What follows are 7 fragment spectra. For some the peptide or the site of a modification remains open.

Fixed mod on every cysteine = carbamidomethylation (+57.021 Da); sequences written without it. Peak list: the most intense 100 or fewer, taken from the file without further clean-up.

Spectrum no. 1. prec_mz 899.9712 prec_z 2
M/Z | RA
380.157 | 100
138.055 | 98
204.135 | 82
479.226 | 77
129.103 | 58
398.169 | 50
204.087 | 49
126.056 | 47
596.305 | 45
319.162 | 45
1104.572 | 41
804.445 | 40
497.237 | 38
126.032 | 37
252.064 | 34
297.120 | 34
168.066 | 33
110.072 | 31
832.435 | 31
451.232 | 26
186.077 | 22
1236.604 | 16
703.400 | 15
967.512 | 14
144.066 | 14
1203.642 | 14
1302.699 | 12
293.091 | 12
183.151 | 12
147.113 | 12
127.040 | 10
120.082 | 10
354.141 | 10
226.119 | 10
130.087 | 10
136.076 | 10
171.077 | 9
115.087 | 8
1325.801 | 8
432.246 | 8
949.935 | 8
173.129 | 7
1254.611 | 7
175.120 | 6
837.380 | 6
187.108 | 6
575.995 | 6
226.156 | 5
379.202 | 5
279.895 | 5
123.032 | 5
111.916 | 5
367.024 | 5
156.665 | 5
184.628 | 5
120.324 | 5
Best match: [-17.0265]-QGQTVVVHYTGTLIDGK [99%]
Protein match: peptidylprolyl isomerase (A0A913WSW7)
Ion assignments: 110.072 [imm(H)] | 129.103 [y1-H2O] | 130.087 [y1-NH3] | 136.076 [imm(Y)] | 147.113 [y1] | 187.108 [y2-NH3] | 204.135 [y2] | 297.120 [b3] | 319.162 [y3] | 380.157 [b4-H2O] | 398.169 [b4] | 432.246 [y4] | 479.226 [b5-H2O] | 497.237 [b5] | 596.305 [b6] | 703.400 [y7] | 804.445 [y8] | 832.435 [b8] | 967.512 [y9] | 1104.572 [y10] | 1203.642 [y11] | 1236.604 [b12-H2O] | 1254.611 [b12] | 1302.699 [y12]

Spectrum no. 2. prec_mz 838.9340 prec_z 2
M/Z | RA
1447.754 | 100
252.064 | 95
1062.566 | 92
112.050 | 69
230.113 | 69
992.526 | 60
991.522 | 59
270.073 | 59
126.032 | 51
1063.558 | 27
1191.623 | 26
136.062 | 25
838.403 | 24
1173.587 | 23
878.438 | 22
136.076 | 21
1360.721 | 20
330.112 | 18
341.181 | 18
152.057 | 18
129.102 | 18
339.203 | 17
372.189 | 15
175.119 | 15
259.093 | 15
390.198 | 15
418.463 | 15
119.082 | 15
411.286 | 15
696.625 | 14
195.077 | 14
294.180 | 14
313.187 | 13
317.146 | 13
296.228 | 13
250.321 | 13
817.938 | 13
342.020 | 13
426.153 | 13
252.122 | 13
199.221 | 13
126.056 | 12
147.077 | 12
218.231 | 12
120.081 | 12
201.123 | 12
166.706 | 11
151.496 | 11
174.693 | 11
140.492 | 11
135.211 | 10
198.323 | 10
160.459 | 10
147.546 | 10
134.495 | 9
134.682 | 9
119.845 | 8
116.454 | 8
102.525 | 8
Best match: TQSGLQALNNFLQDK [90%]
Protein match: Elongation factor 1-beta (A0A913X6E9)
Ion assignments: 120.081 [imm(F)] | 129.102 [y1-H2O] | 230.113 [b2] | 313.187 [internal-LQA] | 317.146 [b3] | 372.189 [y3-H2O] | 390.198 [y3] | 878.438 [y7] | 991.522 [y8] | 992.526 [y8 isotope] | 1062.566 [y9] | 1173.587 [y10-NH3] | 1360.721 [y12] | 1447.754 [y13]

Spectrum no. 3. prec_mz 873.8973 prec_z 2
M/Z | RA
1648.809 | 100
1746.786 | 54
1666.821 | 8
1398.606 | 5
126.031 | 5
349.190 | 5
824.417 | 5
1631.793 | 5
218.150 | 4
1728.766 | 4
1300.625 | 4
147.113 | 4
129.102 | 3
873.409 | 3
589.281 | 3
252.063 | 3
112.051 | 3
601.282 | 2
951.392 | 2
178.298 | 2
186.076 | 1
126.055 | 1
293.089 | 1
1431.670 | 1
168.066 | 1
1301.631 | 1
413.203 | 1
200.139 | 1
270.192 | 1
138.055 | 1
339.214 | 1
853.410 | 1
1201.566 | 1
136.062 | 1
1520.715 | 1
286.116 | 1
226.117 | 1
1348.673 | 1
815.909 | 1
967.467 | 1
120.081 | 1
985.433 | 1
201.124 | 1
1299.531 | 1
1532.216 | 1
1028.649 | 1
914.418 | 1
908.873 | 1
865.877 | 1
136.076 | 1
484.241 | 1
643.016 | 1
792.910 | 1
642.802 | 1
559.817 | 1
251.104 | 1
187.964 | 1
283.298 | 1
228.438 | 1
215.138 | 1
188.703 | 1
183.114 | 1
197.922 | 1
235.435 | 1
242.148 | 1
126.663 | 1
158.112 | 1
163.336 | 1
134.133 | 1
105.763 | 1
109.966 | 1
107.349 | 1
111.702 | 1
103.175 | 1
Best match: RLS[+79.9663]QEEQSFNVMAK [90%]
Ion assignments: 120.081 [imm(F)] | 129.102 [y1-H2O] | 147.113 [y1] | 200.139 [y2-H2O] | 201.124 [y2-NH3] | 218.150 [y2] | 270.192 [b2] | 339.214 [b3-H3PO4] | 349.190 [y3] | 601.282 [b10-H3PO4(2+)] | 853.410 [b7-H3PO4] | 951.392 [b7] | 1201.566 [b10-H3PO4] | 1299.531 [b10] | 1300.625 [b11-H3PO4] | 1301.631 [b11-H3PO4 isotope] | 1398.606 [b11] | 1431.670 [b12-H3PO4] | 1746.786 [precursor]

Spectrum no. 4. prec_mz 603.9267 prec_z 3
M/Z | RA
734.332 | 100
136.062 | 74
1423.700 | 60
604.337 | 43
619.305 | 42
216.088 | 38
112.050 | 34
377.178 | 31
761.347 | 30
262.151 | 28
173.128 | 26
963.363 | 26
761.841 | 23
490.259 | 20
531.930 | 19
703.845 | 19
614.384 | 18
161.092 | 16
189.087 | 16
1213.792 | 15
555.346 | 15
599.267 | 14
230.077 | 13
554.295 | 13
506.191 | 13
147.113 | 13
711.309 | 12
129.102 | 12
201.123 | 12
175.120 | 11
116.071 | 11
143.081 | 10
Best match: SLTHS[+79.9663]QDNLDEIDSR [65%]; or SLT[+79.9663]HSQDNLDEIDSR [25%]
Protein match: Dystrophin (A0A913XZ91)
Ion assignments (best match): 173.128 [a2] | 175.120 [y1] | 201.123 [b2] | 262.151 [y2] | 377.178 [y3] | 490.259 [y4] | 619.305 [y5] | 734.332 [y6] | 963.363 [b8]

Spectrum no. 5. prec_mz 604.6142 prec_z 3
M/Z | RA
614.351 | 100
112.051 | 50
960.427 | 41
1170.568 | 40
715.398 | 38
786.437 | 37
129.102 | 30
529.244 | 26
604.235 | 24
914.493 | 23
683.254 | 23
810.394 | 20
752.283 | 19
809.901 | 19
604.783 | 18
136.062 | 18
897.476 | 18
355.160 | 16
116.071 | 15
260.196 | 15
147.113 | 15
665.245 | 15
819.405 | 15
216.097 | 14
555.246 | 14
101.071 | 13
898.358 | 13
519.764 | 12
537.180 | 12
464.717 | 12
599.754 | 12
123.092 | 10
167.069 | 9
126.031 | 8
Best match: RGS[+79.9663]SSQSQQATPAADLK [50%]; or RGSS[+79.9663]SQSQQATPAADLK [30%]; or RGSSS[+79.9663]QSQQATPAADLK [10%]
Protein match: CAP-Gly domain-containing protein (A0A913WSX0)
Ion assignments (best match): 101.071 [imm(Q)] | 129.102 [y1-H2O] | 147.113 [y1] | 216.097 [internal-SQ] | 260.196 [y2] | 355.160 [internal-PAAD] | 464.717 [b9-H3PO4(2+)] | 537.180 [b5-H2O] | 599.754 [b11(2+)] | 614.351 [y6] | 665.245 [b6-H2O] | 683.254 [b6] | 715.398 [y7] | 752.283 [b7-H2O] | 786.437 [y8] | 897.476 [y9-NH3] | 914.493 [y9]

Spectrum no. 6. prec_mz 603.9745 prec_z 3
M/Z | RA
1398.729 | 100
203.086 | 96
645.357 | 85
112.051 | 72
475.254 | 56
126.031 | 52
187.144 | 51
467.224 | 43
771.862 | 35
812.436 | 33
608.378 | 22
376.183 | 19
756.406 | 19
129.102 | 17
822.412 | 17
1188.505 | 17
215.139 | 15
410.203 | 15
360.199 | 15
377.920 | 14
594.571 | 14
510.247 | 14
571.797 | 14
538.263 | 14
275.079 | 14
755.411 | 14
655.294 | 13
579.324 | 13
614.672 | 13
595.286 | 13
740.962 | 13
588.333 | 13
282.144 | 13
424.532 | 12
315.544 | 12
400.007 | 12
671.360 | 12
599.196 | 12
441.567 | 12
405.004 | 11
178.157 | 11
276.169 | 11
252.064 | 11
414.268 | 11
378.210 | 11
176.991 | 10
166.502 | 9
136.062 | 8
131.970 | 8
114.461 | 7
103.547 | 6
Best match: TINHLENTNQGLVNDK [90%]
Protein match: Uncharacterized protein (A0A913WWE5)
Ion assignments: 129.102 [y1-H2O] | 187.144 [a2] | 215.139 [b2] | 376.183 [y3] | 378.210 [y7-H2O(2+)] | 475.254 [y4] | 510.247 [b9-H2O(2+)] | 579.324 [b5] | 588.333 [y5] | 645.357 [y6] | 755.411 [y7-H2O] | 822.412 [b7]

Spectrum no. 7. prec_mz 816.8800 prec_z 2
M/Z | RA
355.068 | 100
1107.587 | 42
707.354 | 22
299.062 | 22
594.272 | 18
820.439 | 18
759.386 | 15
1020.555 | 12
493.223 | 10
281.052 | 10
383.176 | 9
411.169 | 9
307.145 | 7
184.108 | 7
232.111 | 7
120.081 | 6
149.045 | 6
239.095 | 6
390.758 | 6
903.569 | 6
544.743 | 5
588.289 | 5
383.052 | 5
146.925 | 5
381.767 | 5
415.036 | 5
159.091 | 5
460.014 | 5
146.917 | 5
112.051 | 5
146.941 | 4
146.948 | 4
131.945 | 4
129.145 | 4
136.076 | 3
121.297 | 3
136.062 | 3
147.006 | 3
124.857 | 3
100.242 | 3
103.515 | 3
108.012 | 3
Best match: QMS[+79.9663]VSSLILTWCK [98%]
Ion assignments: 159.091 [imm(W)] | 232.111 [a2] | 307.145 [y2] | 493.223 [y3] | 594.272 [y4] | 707.354 [y5] | 820.439 [y6] | 1020.555 [y8] | 1107.587 [y9]

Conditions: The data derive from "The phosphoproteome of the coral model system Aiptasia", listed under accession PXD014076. The sample is from Exaiptasia diaphana. Peptides were produced with trypsin as the protease. Fragment peaks have been charge-reduced to 1+ wherever their charge could be determined.